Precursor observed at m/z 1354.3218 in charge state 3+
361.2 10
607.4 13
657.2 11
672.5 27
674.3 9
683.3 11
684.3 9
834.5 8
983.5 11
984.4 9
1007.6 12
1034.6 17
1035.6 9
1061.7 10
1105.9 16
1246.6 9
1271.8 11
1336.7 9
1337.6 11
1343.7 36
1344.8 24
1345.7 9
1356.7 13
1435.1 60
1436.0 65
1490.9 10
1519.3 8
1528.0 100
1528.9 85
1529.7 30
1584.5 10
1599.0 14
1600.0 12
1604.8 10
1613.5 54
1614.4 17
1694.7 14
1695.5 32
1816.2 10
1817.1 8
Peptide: VMAENEYGIGEPTETTEPVKASEAPSPPDSLNIMDITK (90%)
Formula: C174H278N42O65S2
Calculated monoisotopic mass: 4059.9181 Da
Mass error: +6.3 ppm
Intensity explained: 50%
From protein: Titin (TTN, Q8WZ42)
Residues: 21868-21905
Precursor neutral mass: 4059.944 Da
Order not shown by the fragments: V1-E4, N5-E6, Y7-G8, I9-E11, P12-E17, P18-E23, A24-S26, P28-D29, S30-L31, N32-I33, M34-K38
Assignments: 607.4 -> y5; 834.5 -> y7; 1034.6 -> y9; 1246.6 -> y11; 1343.7 -> y12; 1599.0 -> y15; 1105.9 -> y21²⁺; 1435.1 -> y27²⁺; 1584.5 -> y30²⁺; 1694.7 -> y32²⁺; 1816.2 -> y34²⁺; 674.3 -> b6; 1604.8 -> b15-NH3; 361.2 -> y3 or y6²⁺; 672.5 -> y12²⁺ or y19³⁺; 1007.6 -> b9 or y19²⁺; 1528.0 -> y14 or y29²⁺; 1035.6 -> y9+i; 1344.8 -> y12+i; 1600.0 -> y15+i

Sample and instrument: Biological source: Homo sapiens. Experimental condition: material: skeletal muscle biopsy; clinical group: healthy (no neuromuscular disorder); extract: whole tissue protein lysate, tryptic digest. enzyme=trypsin. Instrument and fragmentation method: Orbitrap Fusion Lumos, HCD. The fragment scans are low resolution (about ±0.5 m/z).